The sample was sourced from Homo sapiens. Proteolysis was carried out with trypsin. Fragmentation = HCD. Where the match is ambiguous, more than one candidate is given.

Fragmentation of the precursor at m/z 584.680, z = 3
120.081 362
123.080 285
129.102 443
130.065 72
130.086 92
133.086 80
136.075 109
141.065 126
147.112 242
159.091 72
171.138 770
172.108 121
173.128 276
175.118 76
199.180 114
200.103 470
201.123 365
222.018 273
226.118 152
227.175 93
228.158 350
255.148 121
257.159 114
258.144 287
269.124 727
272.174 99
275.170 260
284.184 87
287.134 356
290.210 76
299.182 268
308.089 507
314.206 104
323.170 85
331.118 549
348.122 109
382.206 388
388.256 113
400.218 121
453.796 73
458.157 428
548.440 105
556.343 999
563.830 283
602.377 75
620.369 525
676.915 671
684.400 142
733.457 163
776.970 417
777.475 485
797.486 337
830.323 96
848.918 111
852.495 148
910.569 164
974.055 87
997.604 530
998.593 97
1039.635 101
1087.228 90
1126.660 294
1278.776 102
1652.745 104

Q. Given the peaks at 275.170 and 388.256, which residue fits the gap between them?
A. The match is leucine or isoleucine (L/I): gap 113.086, residue mass 113.084.

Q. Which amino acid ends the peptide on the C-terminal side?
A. K = lysine.

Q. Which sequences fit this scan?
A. [+43.0058]-GVSLLLSVLRDPALQK - 0.99

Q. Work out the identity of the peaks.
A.
147.112: y1 +K
275.170: y2 +Q
388.256: y3 +L
556.343: y5 +PA
1126.660: y10
563.830: y10^2+
620.369: y11^2+ +L
676.915: y12^2+ +L
733.457: y13^2+ +L
776.970: y14^2+ +S
200.103: b2 +[+43.0058]-GV
287.134: b3 +S
400.218: b4 +L
129.102: y1-18
130.086: y1-17
257.159: y2-18
258.144: y2-17
269.124: b3-18
382.206: b4-18
172.108: a2
173.128: int(SL-28)
199.180: int(LL-28)
201.123: int(SL)
227.175: int(LL)
314.206: int(SLL)
777.475: y14^2+ isotope